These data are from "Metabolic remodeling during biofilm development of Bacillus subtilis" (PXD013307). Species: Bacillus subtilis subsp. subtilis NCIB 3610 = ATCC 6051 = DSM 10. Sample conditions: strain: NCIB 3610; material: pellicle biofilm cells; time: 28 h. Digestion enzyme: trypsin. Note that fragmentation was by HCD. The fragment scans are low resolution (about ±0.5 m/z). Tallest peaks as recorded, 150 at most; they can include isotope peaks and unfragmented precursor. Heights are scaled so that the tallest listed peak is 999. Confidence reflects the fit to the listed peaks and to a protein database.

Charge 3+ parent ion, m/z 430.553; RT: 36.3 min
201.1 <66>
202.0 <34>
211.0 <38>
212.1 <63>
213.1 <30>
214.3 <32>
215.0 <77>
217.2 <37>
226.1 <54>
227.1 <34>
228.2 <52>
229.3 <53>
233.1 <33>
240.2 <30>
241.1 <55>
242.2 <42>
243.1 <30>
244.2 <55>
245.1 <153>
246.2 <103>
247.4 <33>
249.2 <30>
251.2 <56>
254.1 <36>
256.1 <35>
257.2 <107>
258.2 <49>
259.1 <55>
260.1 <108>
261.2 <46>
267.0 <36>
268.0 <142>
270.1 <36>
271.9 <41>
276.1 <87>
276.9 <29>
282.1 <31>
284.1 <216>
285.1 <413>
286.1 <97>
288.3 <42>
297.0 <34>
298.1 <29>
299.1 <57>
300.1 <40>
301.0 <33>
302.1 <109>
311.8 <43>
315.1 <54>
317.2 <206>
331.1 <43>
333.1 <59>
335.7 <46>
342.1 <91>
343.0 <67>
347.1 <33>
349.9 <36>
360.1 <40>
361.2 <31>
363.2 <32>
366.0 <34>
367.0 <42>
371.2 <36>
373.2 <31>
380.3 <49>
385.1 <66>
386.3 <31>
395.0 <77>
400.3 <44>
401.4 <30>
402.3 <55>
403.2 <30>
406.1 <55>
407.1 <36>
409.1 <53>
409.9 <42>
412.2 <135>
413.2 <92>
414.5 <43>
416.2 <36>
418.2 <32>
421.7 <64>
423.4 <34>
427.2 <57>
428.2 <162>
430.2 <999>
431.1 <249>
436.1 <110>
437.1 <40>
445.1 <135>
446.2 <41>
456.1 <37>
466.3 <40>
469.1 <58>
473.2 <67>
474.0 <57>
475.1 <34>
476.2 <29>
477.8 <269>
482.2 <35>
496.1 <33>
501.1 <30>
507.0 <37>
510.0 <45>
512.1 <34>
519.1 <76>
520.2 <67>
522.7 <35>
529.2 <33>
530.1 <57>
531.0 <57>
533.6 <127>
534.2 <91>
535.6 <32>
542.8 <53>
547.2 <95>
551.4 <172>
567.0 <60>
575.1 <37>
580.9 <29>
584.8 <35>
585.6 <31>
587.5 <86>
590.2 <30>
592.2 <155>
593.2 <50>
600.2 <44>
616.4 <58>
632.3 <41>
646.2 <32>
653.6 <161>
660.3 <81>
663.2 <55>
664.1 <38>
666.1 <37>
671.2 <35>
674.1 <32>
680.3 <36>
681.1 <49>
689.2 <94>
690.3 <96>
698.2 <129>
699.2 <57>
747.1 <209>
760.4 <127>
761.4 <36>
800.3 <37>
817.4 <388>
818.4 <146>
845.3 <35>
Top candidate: GMFHGPAFQGIK
Probability correct: 99%
Modifications: none
Calculated mass: 1288.6387 Da
Matched intensity: 19%
Cleavages seen: 8 of 11
Protein match: Polyketide synthase PksJ (pksJ, P40806)
Protein positions: 2530-2541
Neutral mass: 1288.637 Da
Order taken from the database: G1-M2, P6-A7, I11-K12
Ion assignments:
* 260.1 = y2
* 317.2 = y3
* 445.1 = y4
* 592.2 = y5
* 760.4 = y7
* 817.4 = y8
* 477.8 = y9++
* 551.4 = y10++
* 530.1 = b5
* 698.2 = b7
* 845.3 = b8
* 512.1 = b5-H2O
* 446.2 = y4 isotope
* 593.2 = y5 isotope
* 699.2 = b7 isotope
* 761.4 = y7 isotope
* 818.4 = y8 isotope